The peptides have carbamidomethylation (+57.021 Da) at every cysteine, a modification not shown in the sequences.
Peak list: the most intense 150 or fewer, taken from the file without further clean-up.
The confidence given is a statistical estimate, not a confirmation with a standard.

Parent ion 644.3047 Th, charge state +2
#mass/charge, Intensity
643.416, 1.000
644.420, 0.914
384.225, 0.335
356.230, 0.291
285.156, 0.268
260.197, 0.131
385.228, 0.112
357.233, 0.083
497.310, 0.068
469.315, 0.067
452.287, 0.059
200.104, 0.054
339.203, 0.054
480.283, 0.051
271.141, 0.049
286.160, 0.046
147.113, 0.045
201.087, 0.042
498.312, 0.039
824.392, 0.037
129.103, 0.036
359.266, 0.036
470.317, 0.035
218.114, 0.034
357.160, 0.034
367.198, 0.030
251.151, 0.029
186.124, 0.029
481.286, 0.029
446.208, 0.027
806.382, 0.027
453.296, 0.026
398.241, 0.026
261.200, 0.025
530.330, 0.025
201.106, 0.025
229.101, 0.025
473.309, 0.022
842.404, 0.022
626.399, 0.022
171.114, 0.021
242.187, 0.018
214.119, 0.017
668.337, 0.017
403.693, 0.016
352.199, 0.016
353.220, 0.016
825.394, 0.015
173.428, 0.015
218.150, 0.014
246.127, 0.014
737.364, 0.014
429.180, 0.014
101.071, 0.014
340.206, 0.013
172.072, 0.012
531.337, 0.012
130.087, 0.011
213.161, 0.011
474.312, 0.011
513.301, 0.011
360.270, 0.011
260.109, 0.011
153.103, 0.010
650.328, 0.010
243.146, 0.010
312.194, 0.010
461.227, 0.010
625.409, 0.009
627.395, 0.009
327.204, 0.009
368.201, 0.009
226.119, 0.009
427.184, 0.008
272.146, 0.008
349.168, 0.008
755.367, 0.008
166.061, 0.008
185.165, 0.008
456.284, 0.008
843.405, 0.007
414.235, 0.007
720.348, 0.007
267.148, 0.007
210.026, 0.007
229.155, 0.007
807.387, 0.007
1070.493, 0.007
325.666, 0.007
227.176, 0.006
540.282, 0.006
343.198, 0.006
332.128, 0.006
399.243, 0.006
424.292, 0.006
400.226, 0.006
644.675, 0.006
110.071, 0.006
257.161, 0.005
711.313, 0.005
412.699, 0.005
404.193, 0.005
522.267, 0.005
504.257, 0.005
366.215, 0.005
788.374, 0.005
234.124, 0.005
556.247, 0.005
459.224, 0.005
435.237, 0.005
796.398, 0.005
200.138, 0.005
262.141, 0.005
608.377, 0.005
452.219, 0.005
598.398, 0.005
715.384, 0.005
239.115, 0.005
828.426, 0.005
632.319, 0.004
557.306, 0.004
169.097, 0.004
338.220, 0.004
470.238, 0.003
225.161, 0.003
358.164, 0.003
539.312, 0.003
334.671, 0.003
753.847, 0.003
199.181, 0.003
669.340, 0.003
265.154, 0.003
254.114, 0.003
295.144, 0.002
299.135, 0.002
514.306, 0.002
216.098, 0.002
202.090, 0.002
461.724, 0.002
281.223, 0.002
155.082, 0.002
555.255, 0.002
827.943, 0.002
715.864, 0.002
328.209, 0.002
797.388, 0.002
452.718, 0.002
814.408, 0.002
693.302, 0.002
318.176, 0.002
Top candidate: IHTTSQSSPMQA (confidence 0.90)
Bonds covered: 8 of 11; Termini: one end was not made by the enzyme
Fragment assignments: 101.071 Q immonium, 110.071 H immonium, 200.104 y2-H2O, 201.087 y2-NH3, 202.090 y2-NH3 M+1, 218.114 y2, 251.151 b2, 325.666 b6-H2O^2, 332.128 y3-NH3, 334.671 b6^2, 352.199 b3, 412.699 b8-H2O^2, 429.180 y4-NH3, 435.237 b4-H2O, 446.208 y4, 461.227 b9-H2O^2, 461.724 b9-H2O^2 M+1, 470.238 b9^2, 522.267 b5-H2O, 540.282 b5, 650.328 b6-H2O, 668.337 b6, 669.340 b6 M+1, 737.364 b7-H2O, 755.367 b7, 814.408 a8, 824.392 b8-H2O, 825.394 b8-H2O M+1, 842.404 b8, 843.405 b8 M+1, 1070.493 b10

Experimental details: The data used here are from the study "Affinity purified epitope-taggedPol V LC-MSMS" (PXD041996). Sample organism: Arabidopsis thaliana. Sample conditions: strain: T87 cell line; material: cultured cells; genotype: stably expressing 3xFLAG-10xHis-NRPE1 and GFP; extract: anti-FLAG affinity purified Pol V complex; medium: JPL3 medium. Proteins were cut into peptides with trypsin. Data were collected with HCD fragmentation on Q Exactive.